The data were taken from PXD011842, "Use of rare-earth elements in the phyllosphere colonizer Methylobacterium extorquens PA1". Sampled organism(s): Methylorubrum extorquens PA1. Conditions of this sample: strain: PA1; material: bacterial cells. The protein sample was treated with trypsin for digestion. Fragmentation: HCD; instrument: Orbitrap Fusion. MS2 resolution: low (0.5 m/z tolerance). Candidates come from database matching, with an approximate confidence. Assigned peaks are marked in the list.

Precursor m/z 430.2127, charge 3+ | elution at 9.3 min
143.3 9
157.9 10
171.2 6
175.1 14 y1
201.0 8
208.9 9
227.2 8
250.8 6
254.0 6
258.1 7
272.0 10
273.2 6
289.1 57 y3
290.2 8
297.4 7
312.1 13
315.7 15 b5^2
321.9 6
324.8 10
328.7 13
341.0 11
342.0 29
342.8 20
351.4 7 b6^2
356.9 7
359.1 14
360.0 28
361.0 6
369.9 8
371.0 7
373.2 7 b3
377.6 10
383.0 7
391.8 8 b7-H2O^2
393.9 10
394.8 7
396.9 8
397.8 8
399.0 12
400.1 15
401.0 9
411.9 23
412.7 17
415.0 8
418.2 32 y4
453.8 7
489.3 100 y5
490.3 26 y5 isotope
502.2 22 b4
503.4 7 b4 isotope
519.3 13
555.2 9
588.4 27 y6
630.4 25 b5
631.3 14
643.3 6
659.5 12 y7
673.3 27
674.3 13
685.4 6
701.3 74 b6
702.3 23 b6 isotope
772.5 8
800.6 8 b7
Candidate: SREEQAVAEGGR - 0.99
Modified residues: none | Elemental formula: C50H85N19O21 | Precursor error: -0.4 ppm | Backbone bonds with an ion: 8 of 11 | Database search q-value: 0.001